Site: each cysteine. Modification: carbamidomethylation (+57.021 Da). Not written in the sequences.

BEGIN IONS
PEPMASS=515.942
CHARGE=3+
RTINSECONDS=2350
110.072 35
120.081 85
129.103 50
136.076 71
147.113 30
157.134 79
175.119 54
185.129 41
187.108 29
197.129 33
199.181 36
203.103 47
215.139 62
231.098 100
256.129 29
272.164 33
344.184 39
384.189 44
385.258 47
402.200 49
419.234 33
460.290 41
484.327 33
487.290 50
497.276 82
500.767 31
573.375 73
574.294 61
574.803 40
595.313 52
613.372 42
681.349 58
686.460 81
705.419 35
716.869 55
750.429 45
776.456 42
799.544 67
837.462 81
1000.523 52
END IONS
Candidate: LADVFYSHEVPLR, probability 0.99
Calculated mass: 1544.7987 Da | Explained intensity: 44% | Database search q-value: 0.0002 | Measured neutral mass: 1544.804 Da
Explained peaks: 175.12: y1, 385.26: y3, 484.33: y4, 613.37: y5, 750.43: y6, 837.46: y7, 419.23: y7²⁺, 1000.52: y8, 500.77: y8²⁺, 681.35: y11²⁺, 716.87: y12²⁺, 185.13: b2, 157.13: a2, 272.16: a3, 197.13: int. VP, 110.07: imm H, 120.08: imm F, 136.08: imm Y
Likely also present: TEIIILATR, charge 2, m/z 515.32; its peaks: 231.10: b2, 344.18: b3, 460.29: y4, 573.38: y5, 686.46: y6, 799.54: y7

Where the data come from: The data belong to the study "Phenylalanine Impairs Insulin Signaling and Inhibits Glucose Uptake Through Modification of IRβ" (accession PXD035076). Material from Homo sapiens was analysed. The sample: strain: HepG2; material: cells; genotype: ectopic expression of FLAG-tagged insulin receptor; extract: anti-FLAG immunoprecipitation of insulin receptor, on-bead trypsin digest. The sample was digested using trypsin. Measured on Orbitrap Fusion Lumos (HCD).